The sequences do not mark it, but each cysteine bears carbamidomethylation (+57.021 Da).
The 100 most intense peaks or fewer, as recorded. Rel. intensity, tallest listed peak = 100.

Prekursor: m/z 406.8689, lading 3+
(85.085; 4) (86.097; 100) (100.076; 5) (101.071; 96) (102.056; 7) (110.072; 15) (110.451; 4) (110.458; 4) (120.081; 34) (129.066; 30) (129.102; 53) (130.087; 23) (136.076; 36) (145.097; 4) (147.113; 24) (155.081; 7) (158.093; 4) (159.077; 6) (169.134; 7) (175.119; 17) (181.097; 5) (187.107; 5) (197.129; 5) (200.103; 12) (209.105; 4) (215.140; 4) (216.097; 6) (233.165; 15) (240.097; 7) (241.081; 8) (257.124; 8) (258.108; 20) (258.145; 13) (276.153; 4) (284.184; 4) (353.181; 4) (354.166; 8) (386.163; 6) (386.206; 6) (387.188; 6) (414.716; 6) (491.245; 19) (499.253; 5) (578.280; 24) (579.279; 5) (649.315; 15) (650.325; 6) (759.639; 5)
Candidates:
#1 GAQELAASSQQ[Deamidated]K | 0.95
Modified residues: deamidation on Q11; Calculated monoisotopic mass: 1217.5888 Da; Precursor error: -3.2 ppm; Explained intensity: 69%; Cleavages seen: 9 of 11; Source protein: Calcium-binding and coiled-coil domain-containing protein 1 (CALCOCO1, Q9P1Z2); Neutral mass: 1217.585 Da
Ions assigned:
86.097: imm L/I
101.071: a2
102.056: imm E
129.066: b2
129.102: y1-H2O
130.087: y1-NH3
147.113: y1
159.077: internal-AS
200.103: internal-AQ
216.097: internal-SQ
240.097: b3-NH3
257.124: b3
258.108: internal-QE
258.145: y2-H2O
276.153: y2
386.163: b4
386.206: y3-H2O
387.188: y3-NH3
491.245: y4
499.253: b5
578.280: y5
579.279: y5 13C
649.315: y6

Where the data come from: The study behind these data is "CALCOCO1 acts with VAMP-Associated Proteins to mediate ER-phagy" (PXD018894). The sample under study is from Homo sapiens. The sample: strain: Flp-In T-REx HEK293; material: cell lysate; genotype: stable expression of EGFP-CALCOCO1; treatment: bait: EGFP-CALCOCO1; extract: GFP immunoprecipitate. Enzymatic digestion was performed using trypsin. Acquired on Q Exactive with HCD.